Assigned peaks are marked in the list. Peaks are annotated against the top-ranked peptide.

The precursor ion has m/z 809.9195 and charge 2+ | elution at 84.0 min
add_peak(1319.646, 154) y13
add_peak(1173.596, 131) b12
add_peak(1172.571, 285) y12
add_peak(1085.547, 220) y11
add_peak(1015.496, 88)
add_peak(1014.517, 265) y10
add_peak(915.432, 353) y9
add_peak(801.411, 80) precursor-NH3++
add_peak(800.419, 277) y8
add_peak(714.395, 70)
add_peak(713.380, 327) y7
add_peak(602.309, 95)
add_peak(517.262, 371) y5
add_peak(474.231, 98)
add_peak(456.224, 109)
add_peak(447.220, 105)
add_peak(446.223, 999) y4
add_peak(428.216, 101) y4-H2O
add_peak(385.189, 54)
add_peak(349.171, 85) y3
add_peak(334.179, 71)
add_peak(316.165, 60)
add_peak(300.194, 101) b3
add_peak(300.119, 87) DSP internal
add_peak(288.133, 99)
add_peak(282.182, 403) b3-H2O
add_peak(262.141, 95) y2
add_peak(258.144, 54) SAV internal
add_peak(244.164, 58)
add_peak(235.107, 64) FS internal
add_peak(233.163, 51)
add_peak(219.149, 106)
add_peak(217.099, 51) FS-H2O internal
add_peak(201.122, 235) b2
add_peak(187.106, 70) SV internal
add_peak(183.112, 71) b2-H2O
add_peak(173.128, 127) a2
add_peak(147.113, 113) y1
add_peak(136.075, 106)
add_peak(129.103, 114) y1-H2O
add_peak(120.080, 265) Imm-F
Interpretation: LSVFSAVDSPVAPSDK
Estimated confidence: 99%
Alternatives: -
Modifications: none; Calculated mass: 1617.8250 Da; Error: -0.3 ppm; Explained intensity: 82%; Cleavages seen: 13 of 15; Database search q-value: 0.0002; From protein: Presequence protease, mitochondrial (Pitrm1, A0A0G2K6D5); Species: Rattus norvegicus; Order not fixed by the main ion series: L1-S2, P10-V11

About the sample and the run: Material from Rattus norvegicus was analysed. Sample details: material: neonatal cardiomyocyte and sympathetic neuron co-culture cells; treatment: co-culture with sympathetic stellate neurons. Proteolytic enzyme: trypsin. Instrument = Q Exactive.